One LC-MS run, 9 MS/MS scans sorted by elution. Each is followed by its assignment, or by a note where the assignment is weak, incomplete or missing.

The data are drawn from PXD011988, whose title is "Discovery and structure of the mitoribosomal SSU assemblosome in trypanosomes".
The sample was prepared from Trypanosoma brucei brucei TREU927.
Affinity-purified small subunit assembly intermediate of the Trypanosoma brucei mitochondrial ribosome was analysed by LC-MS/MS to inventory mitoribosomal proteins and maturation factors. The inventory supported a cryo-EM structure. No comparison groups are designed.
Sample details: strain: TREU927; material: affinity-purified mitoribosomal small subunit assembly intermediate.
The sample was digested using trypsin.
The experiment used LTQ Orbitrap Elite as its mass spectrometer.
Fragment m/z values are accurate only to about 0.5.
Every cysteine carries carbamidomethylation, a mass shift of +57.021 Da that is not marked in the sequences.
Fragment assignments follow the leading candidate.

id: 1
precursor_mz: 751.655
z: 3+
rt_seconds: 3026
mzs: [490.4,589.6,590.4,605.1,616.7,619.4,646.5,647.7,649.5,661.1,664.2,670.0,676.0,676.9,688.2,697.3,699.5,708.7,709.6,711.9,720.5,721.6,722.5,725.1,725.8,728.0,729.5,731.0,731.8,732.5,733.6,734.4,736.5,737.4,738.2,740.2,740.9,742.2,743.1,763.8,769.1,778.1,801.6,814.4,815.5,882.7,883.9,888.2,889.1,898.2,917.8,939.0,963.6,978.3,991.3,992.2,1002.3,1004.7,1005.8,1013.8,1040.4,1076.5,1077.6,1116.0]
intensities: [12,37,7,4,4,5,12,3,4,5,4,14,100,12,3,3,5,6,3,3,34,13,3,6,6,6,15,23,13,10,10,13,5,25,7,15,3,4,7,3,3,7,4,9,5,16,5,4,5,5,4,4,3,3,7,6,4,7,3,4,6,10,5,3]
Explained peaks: nothing assigned
ID: unidentified

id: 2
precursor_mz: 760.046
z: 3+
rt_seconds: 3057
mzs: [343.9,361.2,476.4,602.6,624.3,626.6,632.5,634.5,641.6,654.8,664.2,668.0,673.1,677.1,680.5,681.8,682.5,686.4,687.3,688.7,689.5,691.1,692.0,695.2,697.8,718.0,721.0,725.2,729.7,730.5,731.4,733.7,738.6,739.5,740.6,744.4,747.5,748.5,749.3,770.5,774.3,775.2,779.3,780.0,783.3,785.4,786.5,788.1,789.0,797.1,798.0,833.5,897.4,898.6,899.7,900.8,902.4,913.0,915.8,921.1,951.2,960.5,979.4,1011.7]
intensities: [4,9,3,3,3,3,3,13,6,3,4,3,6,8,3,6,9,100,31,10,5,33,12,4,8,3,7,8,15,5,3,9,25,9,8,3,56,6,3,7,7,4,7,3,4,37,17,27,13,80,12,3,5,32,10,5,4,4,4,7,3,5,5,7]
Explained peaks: 361.2 (y2) | 476.4 (y3) | 634.5 (b15++) | 686.4 (y5) | 687.3 (y5 13C) | 691.1 (b16++) | 738.6 (b17-H2O++) | 747.5 (b17++) | 785.4 (y6) | 786.5 (y6 13C) | 788.1 (b18-H2O++) | 797.1 (b18++) | 898.6 (y7) | 899.7 (y7 13C) | 979.4 (b12) | 1011.7 (y8)
ID: VSSHPAGGGN(deam)GGSSNLLVPLDWR, probability 65%; VSSHPAGGGNGGSSN(deam)LLVPLDWR, probability 5%
The peaks do not settle the modification site.

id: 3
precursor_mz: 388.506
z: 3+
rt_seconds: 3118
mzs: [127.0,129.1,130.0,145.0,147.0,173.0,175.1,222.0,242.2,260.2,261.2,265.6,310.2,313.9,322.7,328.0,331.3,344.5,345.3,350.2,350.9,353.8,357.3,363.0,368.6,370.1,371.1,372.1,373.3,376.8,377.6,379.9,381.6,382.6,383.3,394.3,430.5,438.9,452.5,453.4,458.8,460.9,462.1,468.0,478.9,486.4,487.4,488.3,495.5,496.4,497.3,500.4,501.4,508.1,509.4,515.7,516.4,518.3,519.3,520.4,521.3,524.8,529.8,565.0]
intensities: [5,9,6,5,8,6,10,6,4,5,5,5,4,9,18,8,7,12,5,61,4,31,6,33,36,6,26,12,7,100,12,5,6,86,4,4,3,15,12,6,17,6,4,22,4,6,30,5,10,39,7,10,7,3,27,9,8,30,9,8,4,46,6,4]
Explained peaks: 129.1 (y1-H2O) | 147.0 (y1) | 173.0 (b2) | 260.2 (y2) | 322.7 (b6++) | 382.6 (p-H2O+++) | 458.8 (y7-H2O++) | 468.0 (y7++) | 496.4 (y8++) | 500.4 (b9-H2O++) | 509.4 (b9++) | 524.8 (y9++)
ID: DGGFDNFILK, carrying a calcium ion in place of two protons (+37.947 Da) at an undetermined site, probability 90%

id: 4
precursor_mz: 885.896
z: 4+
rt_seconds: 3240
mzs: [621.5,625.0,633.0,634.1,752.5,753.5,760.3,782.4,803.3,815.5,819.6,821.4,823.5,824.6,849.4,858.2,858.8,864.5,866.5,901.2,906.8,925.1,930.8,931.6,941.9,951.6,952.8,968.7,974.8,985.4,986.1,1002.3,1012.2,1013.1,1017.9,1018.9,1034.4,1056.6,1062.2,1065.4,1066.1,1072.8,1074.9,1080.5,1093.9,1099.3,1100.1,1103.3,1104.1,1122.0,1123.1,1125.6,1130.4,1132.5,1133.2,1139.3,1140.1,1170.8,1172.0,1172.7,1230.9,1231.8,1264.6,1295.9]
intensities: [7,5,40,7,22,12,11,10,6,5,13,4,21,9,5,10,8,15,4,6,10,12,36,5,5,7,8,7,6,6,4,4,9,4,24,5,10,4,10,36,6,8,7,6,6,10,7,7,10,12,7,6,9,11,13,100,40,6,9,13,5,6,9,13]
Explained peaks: 621.5 (y5) | 633.0 (y11++) | 752.5 (y6) | 753.5 (y6 13C) | 823.5 (y7) | 824.6 (y7 13C) | 930.8 (b24+++) | 951.6 (y8) | 1017.9 (b16++) | 1074.9 (b17++) | 1080.5 (y9) | 1099.3 (b28+++) | 1132.5 (b29+++) | 1139.3 (b19++) | 1264.6 (y11) | 1295.9 (b22++)
ID: LEEEGWGQHFRNEYEEN(deam)GAPSEQAMDFIVK, probability 50%; LEEEGWGQHFRN(deam)EYEENGAPSEQAMDFIVK, probability 30%; LEEEGWGQ(deam)HFRNEYEENGAPSEQAMDFIVK, probability 10%; LEEEGWGQHFR(cit)NEYEENGAPSEQAMDFIVK, probability 5%
The peaks do not settle the modification site.

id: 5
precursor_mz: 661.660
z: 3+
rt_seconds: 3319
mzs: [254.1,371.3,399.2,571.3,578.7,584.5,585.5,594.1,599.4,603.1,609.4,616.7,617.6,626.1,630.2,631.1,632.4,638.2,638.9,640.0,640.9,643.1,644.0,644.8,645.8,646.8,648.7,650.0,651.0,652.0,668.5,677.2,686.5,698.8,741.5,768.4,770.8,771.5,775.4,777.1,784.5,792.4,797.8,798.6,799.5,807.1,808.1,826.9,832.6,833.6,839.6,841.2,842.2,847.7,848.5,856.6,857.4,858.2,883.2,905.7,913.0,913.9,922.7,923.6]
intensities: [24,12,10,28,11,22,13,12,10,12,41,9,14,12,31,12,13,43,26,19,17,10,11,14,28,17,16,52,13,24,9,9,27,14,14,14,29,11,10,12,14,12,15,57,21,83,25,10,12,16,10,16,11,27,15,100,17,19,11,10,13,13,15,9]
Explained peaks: nothing assigned
ID: no reliable match

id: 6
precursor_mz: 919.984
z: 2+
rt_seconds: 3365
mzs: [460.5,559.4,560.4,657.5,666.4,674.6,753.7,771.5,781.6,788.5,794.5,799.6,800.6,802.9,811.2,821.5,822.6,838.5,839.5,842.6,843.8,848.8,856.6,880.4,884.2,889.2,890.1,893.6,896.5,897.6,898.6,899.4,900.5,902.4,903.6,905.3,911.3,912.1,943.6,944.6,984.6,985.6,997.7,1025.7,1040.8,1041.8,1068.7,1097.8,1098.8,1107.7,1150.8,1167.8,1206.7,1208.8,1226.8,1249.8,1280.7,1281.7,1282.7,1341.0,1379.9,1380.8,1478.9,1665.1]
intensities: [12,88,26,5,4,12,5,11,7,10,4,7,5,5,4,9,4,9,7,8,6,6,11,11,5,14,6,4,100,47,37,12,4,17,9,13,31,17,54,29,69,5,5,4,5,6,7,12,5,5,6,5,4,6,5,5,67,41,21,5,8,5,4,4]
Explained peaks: 460.5 (y4 or b4) | 559.4 (y5) | 560.4 (y5 13C) | 657.5 (y6-NH3) | 674.6 (y6) | 771.5 (y7) | 811.2 (y15++) | 842.6 (y8) | 896.5 (b8) | 897.6 (b8 13C) | 911.3 (p-H2O++) | 943.6 (y9) | 944.6 (y9 13C) | 1068.7 (b10) | 1167.8 (y11) | 1249.8 (y12-NH3) | 1280.7 (b12) | 1281.7 (b12 13C) | 1379.9 (y13) | 1380.8 (y13 13C) | 1478.9 (b14)
ID: AFQLLVSDTAPDVVVSR and a sodium ion in place of a proton (+21.982 Da), position not fixed by the fragments, probability 90%

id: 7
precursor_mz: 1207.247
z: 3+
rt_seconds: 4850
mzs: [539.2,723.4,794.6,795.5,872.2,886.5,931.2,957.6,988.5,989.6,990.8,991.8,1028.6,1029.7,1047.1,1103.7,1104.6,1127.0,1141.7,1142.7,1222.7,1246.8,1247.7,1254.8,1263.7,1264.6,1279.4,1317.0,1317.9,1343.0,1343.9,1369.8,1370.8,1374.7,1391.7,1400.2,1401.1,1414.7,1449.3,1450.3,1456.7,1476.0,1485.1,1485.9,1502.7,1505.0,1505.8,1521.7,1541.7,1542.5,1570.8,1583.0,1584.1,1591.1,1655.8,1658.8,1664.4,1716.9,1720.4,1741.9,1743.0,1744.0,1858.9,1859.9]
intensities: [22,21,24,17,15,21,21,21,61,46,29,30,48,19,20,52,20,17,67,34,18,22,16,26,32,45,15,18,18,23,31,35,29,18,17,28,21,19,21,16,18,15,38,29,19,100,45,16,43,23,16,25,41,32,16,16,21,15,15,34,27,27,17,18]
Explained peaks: 539.2 (y4) | 723.4 (y6) | 794.6 (y7) | 886.5 (b7) | 957.6 (b8) | 988.5 (y9) | 989.6 (y9 13C) | 1028.6 (b9) | 1029.7 (b9 13C) | 1103.7 (y10) | 1104.6 (y10 13C) | 1141.7 (b10) | 1142.7 (b10 13C) | 1254.8 (b11) | 1263.7 (y11) | 1317.0 (b22++) | 1369.8 (b12) | 1370.8 (b12 13C) | 1374.7 (y12-NH3) | 1391.7 (y12) | 1449.3 (b25++) | 1485.1 (b26++) | 1502.7 (y13-NH3) | 1541.7 (b27++) | 1583.0 (b28-H2O++) | 1664.4 (b29-H2O++) | 1858.9 (b16) | 1859.9 (b16 13C)
ID: IRTWEEAAAILDCTVEELQQCN(deam)GHAALTYQK, probability 95%
Modified residues: deamidation on N22 | Monoisotopic mass: 3618.7083 Da | Share of listed intensity explained: 48%

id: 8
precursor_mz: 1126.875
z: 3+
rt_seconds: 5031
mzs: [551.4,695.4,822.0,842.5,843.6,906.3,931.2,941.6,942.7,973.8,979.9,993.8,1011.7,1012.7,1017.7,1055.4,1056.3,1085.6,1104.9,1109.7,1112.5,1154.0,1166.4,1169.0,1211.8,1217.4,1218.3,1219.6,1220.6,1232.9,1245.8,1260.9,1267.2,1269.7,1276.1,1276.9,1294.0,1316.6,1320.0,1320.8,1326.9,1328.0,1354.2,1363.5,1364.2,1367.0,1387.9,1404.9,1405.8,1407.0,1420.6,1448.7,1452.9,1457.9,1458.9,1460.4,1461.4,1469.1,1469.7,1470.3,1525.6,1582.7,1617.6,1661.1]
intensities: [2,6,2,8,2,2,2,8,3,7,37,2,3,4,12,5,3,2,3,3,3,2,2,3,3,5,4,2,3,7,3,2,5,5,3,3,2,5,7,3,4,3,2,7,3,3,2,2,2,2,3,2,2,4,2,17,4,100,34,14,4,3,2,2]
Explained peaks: 551.4 (y5) | 695.4 (y7) | 842.5 (y8) | 843.6 (y8 13C) | 941.6 (y9) | 942.7 (y9 13C) | 979.9 (y27+++) | 993.8 (y18++) | 1012.7 (b10) | 1232.9 (y22++) | 1269.7 (y12) | 1326.9 (y13) | 1328.0 (y13 13C) | 1457.9 (y14) | 1458.9 (y14 13C) | 1469.1 (y27++)
ID: ESLLPNSSSPFAYVEDYMGTNLVFGSPVHAK with a sodium ion in place of a proton (+21.982 Da) (unlocalised), probability 90%

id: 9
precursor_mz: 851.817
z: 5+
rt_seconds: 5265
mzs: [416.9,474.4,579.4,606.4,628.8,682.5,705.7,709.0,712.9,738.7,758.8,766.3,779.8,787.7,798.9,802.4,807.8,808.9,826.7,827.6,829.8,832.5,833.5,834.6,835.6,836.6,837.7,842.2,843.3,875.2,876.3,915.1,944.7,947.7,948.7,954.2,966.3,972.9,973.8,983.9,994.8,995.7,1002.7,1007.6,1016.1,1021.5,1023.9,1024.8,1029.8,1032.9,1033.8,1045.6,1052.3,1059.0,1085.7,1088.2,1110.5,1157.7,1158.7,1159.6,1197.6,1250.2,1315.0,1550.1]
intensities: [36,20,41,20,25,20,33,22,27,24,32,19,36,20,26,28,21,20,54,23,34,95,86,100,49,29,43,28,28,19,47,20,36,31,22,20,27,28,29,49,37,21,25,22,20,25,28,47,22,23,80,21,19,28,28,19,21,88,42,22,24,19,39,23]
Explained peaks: 416.9 (y8++) | 474.4 (y9++) | 579.4 (y11++) | 832.5 (y8) | 837.7 (b8) | 944.7 (b17++) | 947.7 (y9) | 948.7 (y9 13C) | 1029.8 (b19++) | 1110.5 (b10) | 1157.7 (y11) | 1158.7 (y11 13C) | 1250.2 (b23++) | 1315.0 (b24++)
ID: EANHLNGTCICFGQVADGLDVVQEIEQVPIDPSGFPSLK via the M+1 peak, probability 70%; EANHLN(deam)GTCICFGQVADGLDVVQEIEQVPIDPSGFPSLK, probability 10%